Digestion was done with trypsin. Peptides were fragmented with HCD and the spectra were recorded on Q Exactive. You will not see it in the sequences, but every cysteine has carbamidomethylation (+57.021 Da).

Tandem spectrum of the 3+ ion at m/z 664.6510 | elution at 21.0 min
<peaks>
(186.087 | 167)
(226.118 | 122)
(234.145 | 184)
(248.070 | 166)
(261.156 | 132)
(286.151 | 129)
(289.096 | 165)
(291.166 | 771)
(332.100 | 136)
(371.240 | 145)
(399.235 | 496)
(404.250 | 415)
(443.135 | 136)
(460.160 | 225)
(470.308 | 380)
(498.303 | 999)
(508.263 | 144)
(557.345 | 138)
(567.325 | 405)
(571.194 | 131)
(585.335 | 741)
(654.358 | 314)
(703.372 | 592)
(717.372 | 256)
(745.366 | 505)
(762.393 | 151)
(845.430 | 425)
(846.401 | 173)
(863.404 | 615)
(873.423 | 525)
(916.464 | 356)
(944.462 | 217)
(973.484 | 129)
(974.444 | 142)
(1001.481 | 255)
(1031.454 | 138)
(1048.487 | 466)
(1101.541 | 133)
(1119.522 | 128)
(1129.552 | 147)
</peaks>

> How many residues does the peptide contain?
It has 18 residues.

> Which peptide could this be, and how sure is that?
REIVSCQAGQCGNQIGSK
Estimated probability: 99%

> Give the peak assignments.
186.09 internal GQ | 234.15 y2 | 248.07 internal SC | 286.15 b2 | 289.10 internal CQ | 291.17 y3 | 332.10 internal CGN | 371.24 a3 | 399.24 b3 | 404.25 y4 | 460.16 internal QCGN | 470.31 a4 | 498.30 b4 | 557.35 a5 | 567.33 b5-H2O | 585.34 b5 | 703.37 y7 | 717.37 a6 | 745.37 b6 | 845.43 a7 | 863.40 y8 | 873.42 b7 | 916.46 a8 | 944.46 b8 | 973.48 a9 | 974.44 y9-NH3 | 1001.48 b9 | 1031.45 y10-NH3 | 1048.49 y10 | 1119.52 y11

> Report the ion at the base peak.
Peak m/z 498.303 -> b4: the first 4 residues (REIV), charge 1+.

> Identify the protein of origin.
Tubulin beta chain (LMXM_32_0794, E9B3R4), residues 52 to 69 (not unique: other genes encoding it, 3).

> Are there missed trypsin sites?
1 missed, following R1.

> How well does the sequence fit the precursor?
Against the calculated m/z of 664.6510, the error is -0.1 ppm.